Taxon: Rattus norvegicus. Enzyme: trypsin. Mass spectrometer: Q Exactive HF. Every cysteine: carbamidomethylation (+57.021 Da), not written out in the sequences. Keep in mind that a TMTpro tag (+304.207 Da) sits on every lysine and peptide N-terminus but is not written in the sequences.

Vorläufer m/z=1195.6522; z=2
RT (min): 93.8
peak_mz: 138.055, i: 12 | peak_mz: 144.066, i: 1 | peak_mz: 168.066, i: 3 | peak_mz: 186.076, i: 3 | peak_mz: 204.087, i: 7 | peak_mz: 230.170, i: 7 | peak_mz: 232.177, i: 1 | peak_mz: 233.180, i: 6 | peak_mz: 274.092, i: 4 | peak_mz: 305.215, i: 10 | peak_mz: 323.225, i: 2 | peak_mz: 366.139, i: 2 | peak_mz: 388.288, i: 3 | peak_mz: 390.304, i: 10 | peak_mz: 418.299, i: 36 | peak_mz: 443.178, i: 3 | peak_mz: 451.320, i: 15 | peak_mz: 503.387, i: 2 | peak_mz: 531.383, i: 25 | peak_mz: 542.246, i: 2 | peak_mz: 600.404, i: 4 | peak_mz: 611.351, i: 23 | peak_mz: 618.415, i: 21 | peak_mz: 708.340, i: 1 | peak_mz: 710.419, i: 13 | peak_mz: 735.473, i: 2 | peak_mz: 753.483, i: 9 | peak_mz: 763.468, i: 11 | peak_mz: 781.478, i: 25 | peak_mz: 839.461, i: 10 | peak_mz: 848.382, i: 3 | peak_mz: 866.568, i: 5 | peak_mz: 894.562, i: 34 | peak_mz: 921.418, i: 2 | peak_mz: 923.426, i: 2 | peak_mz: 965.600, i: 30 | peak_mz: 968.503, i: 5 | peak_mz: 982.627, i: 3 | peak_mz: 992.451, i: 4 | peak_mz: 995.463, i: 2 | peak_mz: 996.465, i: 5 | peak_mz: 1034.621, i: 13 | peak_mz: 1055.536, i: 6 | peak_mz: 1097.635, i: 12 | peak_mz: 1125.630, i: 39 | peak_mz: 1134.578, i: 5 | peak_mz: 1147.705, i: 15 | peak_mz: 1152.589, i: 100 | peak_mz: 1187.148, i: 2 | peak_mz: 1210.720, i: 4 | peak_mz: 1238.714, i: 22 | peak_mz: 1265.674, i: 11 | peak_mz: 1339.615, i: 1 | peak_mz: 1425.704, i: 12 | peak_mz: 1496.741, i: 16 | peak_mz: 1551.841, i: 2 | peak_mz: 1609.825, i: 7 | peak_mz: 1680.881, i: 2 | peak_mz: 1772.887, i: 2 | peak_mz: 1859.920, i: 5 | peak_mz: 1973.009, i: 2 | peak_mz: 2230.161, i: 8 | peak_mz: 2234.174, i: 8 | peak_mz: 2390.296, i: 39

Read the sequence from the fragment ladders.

The precursor at m/z 1195.6522 with charge 2+ has a neutral mass of 2389.290 Da.

Here is the y series, read from the C-terminus and starting from water plus a proton (19.018):
y1 451.320: +432.302 = K(+304.21)
y2 611.351: +160.031 = C(+57.02)
y3 710.419: +99.068 = V
y4 839.461: +129.042 = E
y5 968.503: +129.042 = E
y6 1055.536: +87.033 = S
y7 1152.589: +97.053 = P
y8 1265.674: +113.085 = L/I
y9 1425.704: +160.030 = C(+57.02)
y10 1496.741: +71.037 = A
y11 1609.825: +113.084 = L/I
y12 1772.887: +163.062 = Y
y13 1859.920: +87.033 = S
y14 1973.009: +113.089 = L/I
Beyond the last y ion, up to the whole peptide (MH+): 417.29 = L/I with the terminal +304.21

b series, N-terminal residue first, counted from a proton (1.007):
b1 418.299: +417.292 = L/I with the terminal +304.21
b2 531.383: +113.084 = L/I
b3 618.415: +87.032 = S
b4 781.478: +163.063 = Y
b5 894.562: +113.084 = L/I
b6 965.600: +71.038 = A
b7 1125.630: +160.030 = C(+57.02)
b8 1238.714: +113.084 = L/I
b? 1551.841: +313.127 = a stretch of undetermined residues
b? 1680.881: +129.040 = E
Gap from the last b ion to MH+ - H2O: 691.41 = a stretch of undetermined residues

The match is LISYLACIPSEEVCK (calculated mass 2389.288 Da). The ladders do not distinguish L from I.

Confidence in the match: confident, 99%
Fragment assignments:
305.22 → intact tag
390.30 → a1
418.30 → b1
443.18 → int PSEE
451.32 → y1
503.39 → a2
531.38 → b2
542.25 → int PSEEV
600.40 → b3-H2O
611.35 → y2
618.42 → b3
710.42 → y3
753.48 → a4
763.47 → b4-H2O
781.48 → b4
839.46 → y4
866.57 → a5
894.56 → b5
965.60 → b6
968.50 → y5
1055.54 → y6
1097.64 → a7
1125.63 → b7
1134.58 → y7-H2O
1152.59 → y7
1187.15 → precursor-NH3++
1210.72 → a8
1238.71 → b8
1265.67 → y8
1425.70 → y9
1496.74 → y10
1551.84 → b11
1609.83 → y11
1680.88 → b12
1772.89 → y12
1859.92 → y13
1973.01 → y14
2390.30 → precursor